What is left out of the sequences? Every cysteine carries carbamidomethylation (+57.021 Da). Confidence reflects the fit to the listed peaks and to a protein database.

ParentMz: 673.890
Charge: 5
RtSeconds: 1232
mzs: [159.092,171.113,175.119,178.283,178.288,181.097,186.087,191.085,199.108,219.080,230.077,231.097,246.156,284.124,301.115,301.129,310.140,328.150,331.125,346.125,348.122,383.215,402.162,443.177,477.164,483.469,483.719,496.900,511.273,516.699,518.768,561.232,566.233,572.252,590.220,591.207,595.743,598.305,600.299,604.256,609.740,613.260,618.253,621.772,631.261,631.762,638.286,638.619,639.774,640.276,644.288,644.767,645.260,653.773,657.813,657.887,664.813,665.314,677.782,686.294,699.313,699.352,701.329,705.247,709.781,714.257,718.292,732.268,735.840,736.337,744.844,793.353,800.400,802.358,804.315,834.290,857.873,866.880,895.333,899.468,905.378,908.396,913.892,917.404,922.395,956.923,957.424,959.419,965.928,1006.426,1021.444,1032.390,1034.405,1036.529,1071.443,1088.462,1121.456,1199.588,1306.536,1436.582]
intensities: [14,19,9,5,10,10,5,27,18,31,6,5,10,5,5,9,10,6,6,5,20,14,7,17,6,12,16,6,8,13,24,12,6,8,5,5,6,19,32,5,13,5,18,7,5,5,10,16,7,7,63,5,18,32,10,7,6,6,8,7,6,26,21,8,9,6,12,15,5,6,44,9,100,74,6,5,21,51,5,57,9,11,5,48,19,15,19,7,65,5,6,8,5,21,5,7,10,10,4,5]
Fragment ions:
800.400: y7
802.358: y14++
965.928: y17++
644.288: y17+++
899.468: y8
866.880: y15++
917.404: y16++
744.844: y13++
653.773: b11++
600.299: y10++
219.080: b2
191.085: a2
699.352: y6
518.768: y9++
1036.529: y9
701.329: y12++
857.873: y15-H2O++
348.122: b3
957.424: y17-NH3++
598.305: y5
171.113: internal PT-CO
618.253: b10++
645.260: b11-NH3++
199.108: internal PT
443.177: internal PTED
956.923: y17-H2O++
159.092: imm. W
383.215: y3
609.740: b10-NH3++
561.232: b9++
718.292: b12++
908.396: y16-H2O++
657.813: y11++
1199.588: y10
181.097: internal PT-H2O
246.156: y2
310.140: internal EPT-H2O
1121.456: b9
709.781: b12-NH3++
905.378: b7
175.119: y1
301.129: internal YH
793.353: y14-H2O++
511.273: y4
402.162: internal TDNA
328.150: internal EPT
477.164: b4
496.900: y13+++
1021.444: y18-H2O++
230.077: internal DN
736.337: y13-NH3++
331.125: internal TDN
301.115: internal DNA
346.125: internal TED
186.087: internal NA
284.124: b3-CH4SO
735.840: y13-H2O++
1006.426: b8
231.097: internal TE
591.207: b5
644.767: b11-H2O++
1306.536: b11
First choice: M[Oxidation]AEENKWTDNAEPTEDSSDYHVTTSQHAR (prob. 99%)
Mods: oxidation on M1 | Calculated monoisotopic mass: 3364.4175 Da | Cleavages seen: 26 of 28 | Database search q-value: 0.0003 | Protein: Translation initiation factor IF-2 (infB, P0A706) | Protein's organism: Escherichia coli | Observed mass: 3364.414 Da | Order not fixed by the main ion series: M1-A2, K6-W7

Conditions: Taxonomy: Escherichia coli. Recorded for this sample: run type: fraction series; strain: K12; material: affinity pull-down eluate from cell lysate; genotype: SPA-tagged yacL; treatment: anti-FLAG pull-down, bait YacL; extract: sulfo-SDA crosslinked tryptic peptides, peptide size exclusion fraction; fraction: SEC fraction 08. Digestion: trypsin. Measurements were performed with Orbitrap Fusion Lumos as the instrument.